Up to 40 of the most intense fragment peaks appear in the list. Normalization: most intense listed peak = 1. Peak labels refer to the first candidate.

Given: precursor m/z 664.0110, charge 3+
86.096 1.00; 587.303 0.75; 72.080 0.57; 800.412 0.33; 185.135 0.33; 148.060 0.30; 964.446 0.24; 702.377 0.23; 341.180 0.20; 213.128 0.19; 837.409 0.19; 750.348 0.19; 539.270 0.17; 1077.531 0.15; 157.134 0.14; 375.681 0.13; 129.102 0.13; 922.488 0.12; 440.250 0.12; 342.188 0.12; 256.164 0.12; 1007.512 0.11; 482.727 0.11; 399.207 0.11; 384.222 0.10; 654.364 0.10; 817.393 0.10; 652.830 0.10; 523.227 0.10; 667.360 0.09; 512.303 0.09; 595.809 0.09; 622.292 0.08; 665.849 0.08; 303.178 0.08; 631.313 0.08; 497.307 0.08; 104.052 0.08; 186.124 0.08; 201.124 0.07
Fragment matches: imm. V = 72.080; imm. L/I = 86.096; y1 = 148.060; internal PDK = 341.180; b7^2 = 375.681; internal VPDK = 440.250; b9^2 = 482.727; b5 = 523.227; b10^2 = 539.270; y5 = 587.303; b11^2 = 595.809; b6 = 622.292; b12^2 = 652.830; b13^2 = 702.377; b7 = 750.348; y7 = 800.412; b9 = 964.446; b10 = 1077.531
Proposed sequence: AHNAEVQVDLINVPDKVE (0.99)
Modified residues: none
Elemental formula: C86H140N24O30
Backbone bonds with an ion: 9 of 17
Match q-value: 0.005
Protein: 3-hexulose-6-phosphate synthase (hps1, G4T0K5)
Organism: Methylotuvimicrobium alcaliphilum
Measured neutral mass: 1989.011 Da

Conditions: The sample originates from Methylotuvimicrobium alcaliphilum 20Z. The study asks how a Methylotuvimicrobium alcaliphilum strain adapted by laboratory evolution to tolerate rhamnolipids differs from its parent when grown on methane without rhamnolipids. The wild-type and adapted (DASS) strains were grown in triplicate in Pi medium under methane–air, and cells were harvested at 24 and 48 h for whole-proteome analysis. Proteomic results were combined with metabolite and fatty acid measurements. Sample conditions: material: cells; medium: Pi medium with methane. Digested with trypsin. Data acquired on 6550 iFunnel Q-TOF LC/MS.